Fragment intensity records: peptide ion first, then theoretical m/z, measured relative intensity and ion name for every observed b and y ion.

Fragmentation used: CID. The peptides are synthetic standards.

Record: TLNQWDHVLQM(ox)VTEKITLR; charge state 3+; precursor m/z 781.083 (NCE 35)
1. 288.20 / 2 y2
2. 329.18 / 1 b3
3. 389.25 / 5 y3
4. 430.76 / 2 y7(2+)
5. 457.24 / 3 b4
6. 480.30 / 2 y8(2+)
7. 502.33 / 8 y4
8. 553.82 / 3 y9(2+)
9. 554.28 / 3 b9(2+)
10. 617.84 / 3 y10(2+)
11. 618.31 / 5 b10(2+)
12. 630.43 / 9 y5
13. 643.32 / 4 b5
14. 674.39 / 9 y11(2+)
15. 691.83 / 12 b11(2+)
16. 723.92 / 6 y12(2+)
17. 741.36 / 5 b12(2+)
18. 758.35 / 6 b6
19. 759.47 / 100 y6
20. 791.89 / 1 b13(2+)
21. 792.45 / 9 y13(2+)
22. 849.96 / 17 y14(2+)
23. 856.41 / 1 b14(2+)
24. 860.52 / 17 y7
25. 895.41 / 3 b7
26. 920.46 / 1 b15(2+)
27. 943.00 / 29 y15(2+)
28. 959.59 / 7 y8
29. 977.00 / 4 b16(2+)
30. 994.47 / 9 b8
31. 1007.03 / 7 y16(2+)
32. 1027.52 / 2 b17(2+)
33. 1064.05 / 36 y17(2+)
34. 1084.06 / 3 b18(2+)
35. 1106.62 / 4 y9
36. 1107.56 / 8 b9
37. 1120.60 / 2 y18(2+)
38. 1234.68 / 1 y10
39. 1235.62 / 3 b10

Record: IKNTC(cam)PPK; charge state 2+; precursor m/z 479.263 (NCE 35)
1. 147.11 / 2 y1
2. 242.19 / 18 b2
3. 244.17 / 5 y2
4. 341.22 / 20 y3
5. 356.23 / 6 b3
6. 406.21 / 4 b7(2+)
7. 422.72 / 51 y7(2+)
8. 457.28 / 23 b4
9. 501.25 / 5 y4
10. 602.30 / 17 y5
11. 617.31 / 11 b5
12. 714.36 / 4 b6
13. 716.34 / 100 y6
14. 811.41 / 3 b7
15. 844.43 / 2 y7

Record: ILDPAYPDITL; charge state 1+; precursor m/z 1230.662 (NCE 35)
1. 461.26 / 1 y4
2. 510.29 / 2 b5
3. 558.31 / 66 y5
4. 673.36 / 61 b6
5. 721.38 / 20 y6
6. 770.41 / 6 b7
7. 885.44 / 8 b8
8. 889.47 / 47 y8
9. 998.52 / 100 b9
10. 1004.49 / 18 y9
11. 1099.57 / 51 b10
12. 1117.58 / 2 y10